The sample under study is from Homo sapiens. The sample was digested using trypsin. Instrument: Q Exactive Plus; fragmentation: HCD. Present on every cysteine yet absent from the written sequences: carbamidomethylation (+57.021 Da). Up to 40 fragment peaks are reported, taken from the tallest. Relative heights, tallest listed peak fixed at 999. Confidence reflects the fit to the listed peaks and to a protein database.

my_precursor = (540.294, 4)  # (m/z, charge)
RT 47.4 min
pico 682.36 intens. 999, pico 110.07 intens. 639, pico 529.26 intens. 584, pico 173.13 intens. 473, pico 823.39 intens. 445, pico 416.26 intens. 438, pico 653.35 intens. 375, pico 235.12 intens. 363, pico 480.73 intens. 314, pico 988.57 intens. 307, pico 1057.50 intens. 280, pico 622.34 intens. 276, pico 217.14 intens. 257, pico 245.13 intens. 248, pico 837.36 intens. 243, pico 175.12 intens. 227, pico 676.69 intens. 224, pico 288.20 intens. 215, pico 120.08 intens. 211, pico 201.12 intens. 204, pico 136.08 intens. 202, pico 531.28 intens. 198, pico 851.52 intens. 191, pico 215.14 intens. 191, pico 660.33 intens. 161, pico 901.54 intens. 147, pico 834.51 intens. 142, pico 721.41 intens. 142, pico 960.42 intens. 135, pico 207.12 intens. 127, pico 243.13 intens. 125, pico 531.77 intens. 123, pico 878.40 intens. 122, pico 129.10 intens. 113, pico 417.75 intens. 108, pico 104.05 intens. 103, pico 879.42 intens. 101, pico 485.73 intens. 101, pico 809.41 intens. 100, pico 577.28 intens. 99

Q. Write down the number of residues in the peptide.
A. It has 19 residues.

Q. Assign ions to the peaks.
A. 110.07 = imm H; 136.08 = imm Y; 173.13 = a2; 175.12 = y1; 201.12 = b2; 207.12 = int(HP-CO); 235.12 = int(HP); 288.20 = y2; 416.26 = y4; 480.73 = y8(2+); 529.26 = y9(2+); 653.35 = y17(3+); 660.33 = y6; 682.36 = y18(3+); 809.41 = y14(2+); 823.39 = y7; 1057.50 = y9

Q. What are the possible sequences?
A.
#1 LSALRPIVNHPHYEDAGLR 99%

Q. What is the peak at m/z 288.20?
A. m/z 288.20, ion y2, the last 2 residues (LR), charge 1+.

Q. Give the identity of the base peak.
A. The m/z 682.36 peak is y18(3+), meaning the last 18 residues (SALRPIVNHPHYEDAGLR), charge 3+.

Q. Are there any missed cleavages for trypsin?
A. None.

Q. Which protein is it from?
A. Protein C-mannosyl-transferase DPY19L1 (DPY19L1, Q2PZI1), residues 564 to 582.